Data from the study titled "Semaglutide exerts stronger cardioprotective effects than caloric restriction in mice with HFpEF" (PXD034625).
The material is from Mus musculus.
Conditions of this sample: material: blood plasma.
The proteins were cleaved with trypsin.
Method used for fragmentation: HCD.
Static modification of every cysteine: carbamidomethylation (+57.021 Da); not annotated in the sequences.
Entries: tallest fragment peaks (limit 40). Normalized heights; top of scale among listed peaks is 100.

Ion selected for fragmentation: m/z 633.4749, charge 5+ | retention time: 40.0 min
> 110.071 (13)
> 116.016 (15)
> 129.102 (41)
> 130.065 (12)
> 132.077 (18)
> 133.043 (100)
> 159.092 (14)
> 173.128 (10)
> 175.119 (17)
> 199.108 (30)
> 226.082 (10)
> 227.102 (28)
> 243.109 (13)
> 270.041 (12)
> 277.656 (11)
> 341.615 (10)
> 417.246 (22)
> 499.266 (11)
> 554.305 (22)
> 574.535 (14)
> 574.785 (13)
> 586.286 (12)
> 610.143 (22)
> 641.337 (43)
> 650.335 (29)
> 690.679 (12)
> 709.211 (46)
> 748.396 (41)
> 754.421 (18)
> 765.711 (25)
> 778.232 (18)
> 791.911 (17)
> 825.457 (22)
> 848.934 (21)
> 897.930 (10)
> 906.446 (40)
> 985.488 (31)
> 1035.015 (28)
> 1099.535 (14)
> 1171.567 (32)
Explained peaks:
imm. C(cam) 133.043
b6 709.211
y5 641.337
y12²⁺ 748.396
y15²⁺ 906.446
y9 1171.567
y8 985.488
PE-CO internal 199.108
y10²⁺ 650.335
y18²⁺ 1035.015
PE internal 227.102
y20³⁺ 765.711
y7 825.457
y4 554.305
b5 610.143
y3 417.246
y14²⁺ 848.934
y6 754.421
y1 175.119
y13²⁺ 791.911
y19²⁺ 1099.535
imm. W 159.092
b2 243.109
imm. H 110.071
y9²⁺ 586.286
y12³⁺ 499.266
y4²⁺ 277.656
b2-NH3 226.082
y15-NH3²⁺ 897.930
Candidates:
1. NQQEGVCPEGSIDNSPVKWCALSHLER with an iron(III) ion in place of three protons (+52.911 Da) (unlocalised) (high)
Taxon: Mus musculus